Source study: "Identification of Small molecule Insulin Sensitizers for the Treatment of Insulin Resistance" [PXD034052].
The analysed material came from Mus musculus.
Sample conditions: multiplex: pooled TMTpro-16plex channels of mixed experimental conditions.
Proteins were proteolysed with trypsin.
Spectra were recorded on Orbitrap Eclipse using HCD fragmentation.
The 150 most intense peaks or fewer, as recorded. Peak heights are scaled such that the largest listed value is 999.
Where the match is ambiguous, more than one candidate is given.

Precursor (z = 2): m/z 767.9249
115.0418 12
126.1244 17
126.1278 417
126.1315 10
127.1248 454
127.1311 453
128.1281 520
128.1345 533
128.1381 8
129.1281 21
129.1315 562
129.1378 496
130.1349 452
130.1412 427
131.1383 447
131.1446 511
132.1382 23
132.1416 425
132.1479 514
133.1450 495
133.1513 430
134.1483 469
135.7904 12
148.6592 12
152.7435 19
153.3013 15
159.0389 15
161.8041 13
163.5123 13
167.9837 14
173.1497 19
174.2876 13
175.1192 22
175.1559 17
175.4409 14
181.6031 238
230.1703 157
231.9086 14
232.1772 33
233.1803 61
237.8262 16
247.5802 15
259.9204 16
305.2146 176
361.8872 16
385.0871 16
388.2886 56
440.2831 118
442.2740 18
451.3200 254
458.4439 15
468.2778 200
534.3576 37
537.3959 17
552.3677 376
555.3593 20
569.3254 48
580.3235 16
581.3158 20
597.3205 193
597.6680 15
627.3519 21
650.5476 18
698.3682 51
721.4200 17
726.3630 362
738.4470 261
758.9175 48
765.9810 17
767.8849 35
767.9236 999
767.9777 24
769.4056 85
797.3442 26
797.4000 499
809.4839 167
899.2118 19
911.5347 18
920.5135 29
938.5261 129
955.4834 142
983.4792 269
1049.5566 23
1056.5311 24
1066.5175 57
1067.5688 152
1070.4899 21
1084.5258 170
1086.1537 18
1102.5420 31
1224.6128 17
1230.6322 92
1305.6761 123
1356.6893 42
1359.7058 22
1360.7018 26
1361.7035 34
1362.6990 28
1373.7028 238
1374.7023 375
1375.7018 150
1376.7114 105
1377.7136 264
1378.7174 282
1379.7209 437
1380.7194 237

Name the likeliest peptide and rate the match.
{"(+304.21)-YEEAWTK(+304.21)": 0.99}

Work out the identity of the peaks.
  126.1244 tag reporter
  126.1278 tag reporter
  126.1315 tag reporter
  127.1248 tag reporter
  127.1311 tag reporter
  128.1281 tag reporter
  128.1345 tag reporter
  128.1381 tag reporter
  129.1281 tag reporter
  129.1315 tag reporter
  129.1378 tag reporter
  130.1349 tag reporter
  130.1412 tag reporter
  131.1383 tag reporter
  131.1446 tag reporter
  132.1382 tag reporter
  132.1416 tag reporter
  132.1479 tag reporter
  133.1450 tag reporter
  133.1513 tag reporter
  134.1483 tag reporter
  305.2146 cleaved tag
  440.2831 a1
  451.3200 y1
  468.2778 b1
  534.3576 y2-18
  552.3677 y2
  569.3254 a2
  597.3205 b2
  698.3682 a3
  721.4200 y3-17
  726.3630 b3
  738.4470 y3
  758.9175 precursor-18^2
  767.9236 precursor^2
  769.4056 a4
  797.4000 b4
  809.4839 y4
  920.5135 y5-18
  938.5261 y5
  955.4834 a5
  983.4792 b5
  1049.5566 y6-18
  1056.5311 a6
  1066.5175 b6-18
  1067.5688 y6
  1084.5258 b6